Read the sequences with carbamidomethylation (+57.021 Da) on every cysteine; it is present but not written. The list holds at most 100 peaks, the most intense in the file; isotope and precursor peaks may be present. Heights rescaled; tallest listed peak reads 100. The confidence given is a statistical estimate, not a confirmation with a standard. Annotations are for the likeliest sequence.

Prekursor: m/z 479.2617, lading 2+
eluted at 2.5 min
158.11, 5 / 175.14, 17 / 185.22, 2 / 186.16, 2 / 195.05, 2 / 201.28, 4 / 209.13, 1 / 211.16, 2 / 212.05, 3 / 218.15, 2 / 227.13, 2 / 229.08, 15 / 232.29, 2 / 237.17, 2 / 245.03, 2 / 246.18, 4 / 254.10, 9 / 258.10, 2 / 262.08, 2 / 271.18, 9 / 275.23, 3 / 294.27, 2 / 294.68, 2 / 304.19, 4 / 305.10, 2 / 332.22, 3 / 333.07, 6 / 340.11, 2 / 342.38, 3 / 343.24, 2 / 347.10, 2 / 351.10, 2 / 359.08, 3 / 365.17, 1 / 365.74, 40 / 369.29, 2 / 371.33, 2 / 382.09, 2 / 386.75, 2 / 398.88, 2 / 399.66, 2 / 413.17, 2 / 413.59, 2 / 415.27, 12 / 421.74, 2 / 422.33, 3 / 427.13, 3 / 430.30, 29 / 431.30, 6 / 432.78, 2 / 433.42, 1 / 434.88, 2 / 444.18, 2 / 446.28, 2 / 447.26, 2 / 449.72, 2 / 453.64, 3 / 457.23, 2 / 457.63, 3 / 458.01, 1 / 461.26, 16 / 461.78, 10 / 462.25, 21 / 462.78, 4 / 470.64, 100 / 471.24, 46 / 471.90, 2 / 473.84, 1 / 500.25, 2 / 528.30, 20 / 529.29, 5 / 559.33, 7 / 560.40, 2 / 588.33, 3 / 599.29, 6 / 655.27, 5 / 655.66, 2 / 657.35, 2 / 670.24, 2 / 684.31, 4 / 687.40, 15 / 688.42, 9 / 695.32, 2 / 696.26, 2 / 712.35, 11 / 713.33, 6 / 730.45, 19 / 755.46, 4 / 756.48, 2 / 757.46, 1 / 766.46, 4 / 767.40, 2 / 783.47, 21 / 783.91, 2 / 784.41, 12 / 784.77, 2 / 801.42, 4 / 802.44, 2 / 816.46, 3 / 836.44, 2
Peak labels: 158.11 (y1-17) | 175.14 (y1) | 229.08 (y2-17) | 246.18 (y2) | 254.10 (b2-17) | 271.18 (b2) | 430.30 (y4) | 431.30 (y4 M+1) | 470.64 (precursor-18^2) | 471.24 (precursor-17^2) | 500.25 (a4) | 528.30 (b4) | 529.29 (b4 M+1) | 559.33 (y5) | 560.40 (y5 M+1) | 599.29 (b5) | 687.40 (y6) | 712.35 (b6) | 713.33 (b6 M+1) | 755.46 (a7) | 766.46 (b7-17) | 767.40 (b7-17 M+1) | 783.47 (b7)
Assignment: NRQEALAR [0.99]
Modified residues: none; Molecular formula: C38H68N16O13; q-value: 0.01; Source protein: PH domain-containing protein (AB1Y20_010556, A0AB34IPL7); Residues: 443-450; Taxon: Prymnesium parvum; Observed mass: 956.509 Da

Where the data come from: Sample source (organism): Prymnesium parvum. Recorded for this sample: strain: 12B1; material: lyophilized cell pellet; extract: tryptic peptides (urea/SDS lysate). Enzyme used for proteolysis: trypsin. The spectra come from Orbitrap Fusion, and fragmentation was by CID. Expect fragment mass errors of up to 0.5 m/z.